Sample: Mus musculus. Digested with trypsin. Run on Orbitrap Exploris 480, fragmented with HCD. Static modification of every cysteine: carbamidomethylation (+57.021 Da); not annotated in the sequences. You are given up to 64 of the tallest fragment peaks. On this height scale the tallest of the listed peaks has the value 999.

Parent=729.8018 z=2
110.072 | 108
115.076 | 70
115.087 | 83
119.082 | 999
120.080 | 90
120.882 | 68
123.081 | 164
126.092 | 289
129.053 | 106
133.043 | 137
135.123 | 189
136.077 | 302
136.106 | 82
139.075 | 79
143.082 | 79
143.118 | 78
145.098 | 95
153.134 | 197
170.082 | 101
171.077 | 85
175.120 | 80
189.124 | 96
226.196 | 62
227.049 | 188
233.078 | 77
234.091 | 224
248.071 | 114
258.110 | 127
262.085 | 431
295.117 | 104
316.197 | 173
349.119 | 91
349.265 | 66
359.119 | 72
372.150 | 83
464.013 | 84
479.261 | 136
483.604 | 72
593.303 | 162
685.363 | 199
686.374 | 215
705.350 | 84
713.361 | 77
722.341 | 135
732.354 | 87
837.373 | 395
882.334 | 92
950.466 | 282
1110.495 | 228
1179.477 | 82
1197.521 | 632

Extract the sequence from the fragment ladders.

The neutral mass calculated from the precursor m/z 729.8018 and charge 2+ is 1457.589 Da.

y series, reading in from the C-terminus, initial value water plus a proton (19.018):
y1 153.134: +134.116 = K(+6.02)
y2 316.197: +163.063 = Y
y3 479.261: +163.064 = Y
y4 593.303: +114.042 = N
y5 722.341: +129.038 = E
y6 837.373: +115.032 = D
y7 950.466: +113.093 = L/I
y8 1110.495: +160.029 = C(+57.02)
y9 1197.521: +87.026 = S
From: last y ion; to: whole peptide (MH+); difference: 261.08 = maybe C(+57.02) + T, or M(+15.99) + N; order not shown

b series (read from the N-terminus; start 1.007, a proton):
b2 262.085: +261.078 = maybe C(+57.02) + T, or M(+15.99) + N; order not shown
b3 349.119: +87.034 = S

That gives [261.078 Da]SCLDENYYK[Label:13C(6)]; these steps do not settle the rest. Mass does not tell L from I, so L stands for either.

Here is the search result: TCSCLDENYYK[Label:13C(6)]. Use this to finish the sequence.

TC[Carbamidomethyl] accounts for the 261.078 gap (calc. 261.078).
Total: 1457.590 Da calculated, 1457.589 Da from the precursor.

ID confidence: 0.99
Explained peaks:
- 1197.521: y_9
- 262.085: b_2
- 837.373: y_6
- 136.077: imm(Y)
- 950.466: y_7
- 1110.495: y_8
- 234.091: a_2
- 153.134: y_1
- 135.123: y_1-H2O
- 316.197: y_2
- 593.303: y_4
- 133.043: imm(C(cam))
- 479.261: y_3
- 722.341: y_5
- 248.071: int(CS)
- 349.119: b_3
- 136.106: y_1-NH3
- 359.119: int(DEN)